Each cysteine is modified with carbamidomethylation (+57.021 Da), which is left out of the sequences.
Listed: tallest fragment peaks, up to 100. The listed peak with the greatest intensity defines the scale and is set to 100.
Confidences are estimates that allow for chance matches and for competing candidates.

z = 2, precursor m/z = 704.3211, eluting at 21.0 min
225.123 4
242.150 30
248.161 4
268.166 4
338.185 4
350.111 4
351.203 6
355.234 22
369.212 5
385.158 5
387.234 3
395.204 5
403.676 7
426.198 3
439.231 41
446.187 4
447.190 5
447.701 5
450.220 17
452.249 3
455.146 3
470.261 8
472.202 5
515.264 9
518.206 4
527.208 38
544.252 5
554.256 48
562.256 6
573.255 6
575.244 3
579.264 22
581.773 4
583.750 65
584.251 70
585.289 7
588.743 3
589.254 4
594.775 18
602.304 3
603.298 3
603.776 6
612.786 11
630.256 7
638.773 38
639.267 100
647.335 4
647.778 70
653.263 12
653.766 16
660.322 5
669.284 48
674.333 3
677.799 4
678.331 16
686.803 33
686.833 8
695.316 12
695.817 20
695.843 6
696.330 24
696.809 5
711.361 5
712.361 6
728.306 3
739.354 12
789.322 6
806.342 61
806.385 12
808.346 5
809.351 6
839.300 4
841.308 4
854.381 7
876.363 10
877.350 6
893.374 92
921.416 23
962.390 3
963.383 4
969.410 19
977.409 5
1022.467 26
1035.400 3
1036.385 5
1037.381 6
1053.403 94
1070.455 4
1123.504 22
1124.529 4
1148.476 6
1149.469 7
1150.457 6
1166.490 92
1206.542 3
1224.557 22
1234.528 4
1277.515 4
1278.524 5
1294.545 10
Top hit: IQICSHDDTYR, probability 0.99
Chemical formula: C58H90N18O21S | Theoretical neutral mass: 1406.6249 Da | Precursor mass error: +2.0 ppm | Matched intensity: 68% | Bonds covered: 9 of 10 | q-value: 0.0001 | Residues the ladder does not order: Y10-R11
Peak identities: [(639.267, "y10-NH3++"), (1053.403, "y8+"), (1166.490, "y9+"), (893.374, "y7+"), (647.778, "y10++"), (584.251, "y9++ iso1"), (583.750, "y9++"), (806.342, "y6+"), (669.284, "y5+"), (554.256, "y4+"), (439.231, "y3+"), (527.208, "y8++"), (638.773, "y10-H2O++"), (242.150, "b2+"), (355.234, "b3+"), (695.817, "precursor-H2O++ iso1"), (969.410, "b8+"), (739.354, "b6+"), (695.316, "precursor-H2O++"), (1294.545, "y10+"), (515.264, "b4+"), (403.676, "y6++"), (854.381, "b7+"), (1149.469, "y9-NH3+"), (1037.381, "y8-NH3+ iso1"), (789.322, "y6-NH3+"), (1148.476, "y9-H2O+"), (1036.385, "y8-NH3+"), (1278.524, "y10-NH3+ iso1"), (447.190, "y7++"), (711.361, "a6+"), (338.185, "y2+"), (225.123, "b2-NH3+"), (518.206, "y8-H2O++"), (1277.515, "y10-NH3+"), (1070.455, "b9+"), (1035.400, "y8-H2O+")]

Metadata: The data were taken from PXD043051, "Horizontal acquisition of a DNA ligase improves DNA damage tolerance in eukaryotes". Sampled organism(s): Adineta vaga. Digested with trypsin. Acquisition was done on timsTOF Pro.